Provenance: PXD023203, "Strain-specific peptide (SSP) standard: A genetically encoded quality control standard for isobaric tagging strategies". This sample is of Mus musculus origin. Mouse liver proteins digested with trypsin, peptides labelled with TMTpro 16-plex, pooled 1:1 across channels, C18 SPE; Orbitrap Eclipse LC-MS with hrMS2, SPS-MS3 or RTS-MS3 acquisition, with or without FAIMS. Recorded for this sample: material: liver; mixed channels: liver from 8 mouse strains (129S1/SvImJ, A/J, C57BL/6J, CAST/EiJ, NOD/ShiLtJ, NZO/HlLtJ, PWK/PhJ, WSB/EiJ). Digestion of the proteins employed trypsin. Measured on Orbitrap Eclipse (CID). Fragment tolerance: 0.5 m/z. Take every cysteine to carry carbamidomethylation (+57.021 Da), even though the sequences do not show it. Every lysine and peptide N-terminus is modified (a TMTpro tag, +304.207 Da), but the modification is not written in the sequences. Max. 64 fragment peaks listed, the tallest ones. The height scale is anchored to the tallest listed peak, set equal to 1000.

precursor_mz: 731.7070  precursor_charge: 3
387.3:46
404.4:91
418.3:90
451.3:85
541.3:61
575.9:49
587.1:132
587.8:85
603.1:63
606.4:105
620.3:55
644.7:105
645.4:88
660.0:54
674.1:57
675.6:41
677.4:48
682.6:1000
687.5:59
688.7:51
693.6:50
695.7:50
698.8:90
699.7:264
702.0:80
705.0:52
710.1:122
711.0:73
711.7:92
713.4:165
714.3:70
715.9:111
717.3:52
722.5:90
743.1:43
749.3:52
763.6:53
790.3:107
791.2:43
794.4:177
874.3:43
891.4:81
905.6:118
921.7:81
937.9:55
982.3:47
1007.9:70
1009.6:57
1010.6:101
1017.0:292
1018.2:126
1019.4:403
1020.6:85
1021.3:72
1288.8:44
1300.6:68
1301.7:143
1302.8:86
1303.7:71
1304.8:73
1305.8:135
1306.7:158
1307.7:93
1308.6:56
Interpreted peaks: y11++ 587.1, b3+ 606.4, y12++ 644.7, b4+ 677.4, y8+ 790.3, y8+ M+1 791.2, y15++ 794.4, b6+ 905.6, b15++ 937.9, y12+ 1288.8
Candidate sequences:
1. SVDALDDINRPGSTESGR	fairly confident, 90%
Modifications: only the fixed ones
Calculated monoisotopic mass: 2192.0994 Da
Matched intensity: 14%
Cleavages seen: 6 of 17
Protein: Lipolysis-stimulated lipoprotein receptor (Lsr, Q99KG5)
Organism: Mus musculus
Residues the ladder does not order: S1-D3, L5-D6, I8-R10, P11-E15, S16-R18